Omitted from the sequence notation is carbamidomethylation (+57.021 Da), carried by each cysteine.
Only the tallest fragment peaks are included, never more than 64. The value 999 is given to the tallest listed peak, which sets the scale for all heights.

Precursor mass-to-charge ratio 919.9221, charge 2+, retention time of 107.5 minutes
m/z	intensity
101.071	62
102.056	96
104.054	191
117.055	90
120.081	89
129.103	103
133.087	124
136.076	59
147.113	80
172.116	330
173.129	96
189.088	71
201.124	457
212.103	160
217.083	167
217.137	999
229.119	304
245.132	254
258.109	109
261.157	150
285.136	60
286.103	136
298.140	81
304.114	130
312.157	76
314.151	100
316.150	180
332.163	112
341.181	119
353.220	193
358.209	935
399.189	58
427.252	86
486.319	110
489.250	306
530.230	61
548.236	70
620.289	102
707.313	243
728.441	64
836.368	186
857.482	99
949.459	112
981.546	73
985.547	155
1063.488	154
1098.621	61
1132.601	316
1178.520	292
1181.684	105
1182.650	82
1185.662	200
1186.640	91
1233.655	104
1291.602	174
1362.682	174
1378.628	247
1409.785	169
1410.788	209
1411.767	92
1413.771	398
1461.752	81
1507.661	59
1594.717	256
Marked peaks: 147.113 -> y(1), 261.157 -> y(2), 358.209 -> y(3), 489.250 -> y(4), 620.289 -> y(5), 707.313 -> y(6), 836.368 -> y(7), 949.459 -> y(8), 1063.488 -> y(9), 1178.520 -> y(10), 1291.602 -> y(11), 1378.628 -> y(12), 1507.661 -> y(13), 1594.717 -> y(14), 245.132 -> b(2), 332.163 -> b(3), 548.236 -> b(5), 129.103 -> y(1)-H2O, 341.181 -> y(3)-NH3, 314.151 -> b(3)-H2O, 530.230 -> b(5)-H2O, 217.137 -> a(2), 173.129 -> internal IS-CO, 189.088 -> internal SE-CO, 201.124 -> internal IS, 212.103 -> internal PN, 217.083 -> internal SE, 229.119 -> internal LD, 286.103 -> internal SES-H2O, 298.140 -> internal SLD-H2O, 304.114 -> internal SES, 316.150 -> internal SLD, 102.056 -> E immonium, 104.054 -> M immonium
Peptide matches:
* MISESLDNLESMMPNK	99%
Modifications: none; Formula: C75H127N19O28S3; Intensity explained: 65%; Bond coverage: 14 of 15; Protein match: Double-stranded RNA-specific adenosine deaminase (ADAR, P55265); Taxon: Homo sapiens; Measured neutral mass: 1837.830 Da

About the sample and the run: Organism: Homo sapiens. The sample: material: cultured cells; method: SILAC triplex (light, medium, heavy), Q Exactive HCD DDA; mixed cell types: embryonic stem cells, embryonic stem cell-derived MSC, bone marrow-derived MSC; extract: chromatin-bound protein fraction; fraction: 1. Precursor fragmentation: HCD.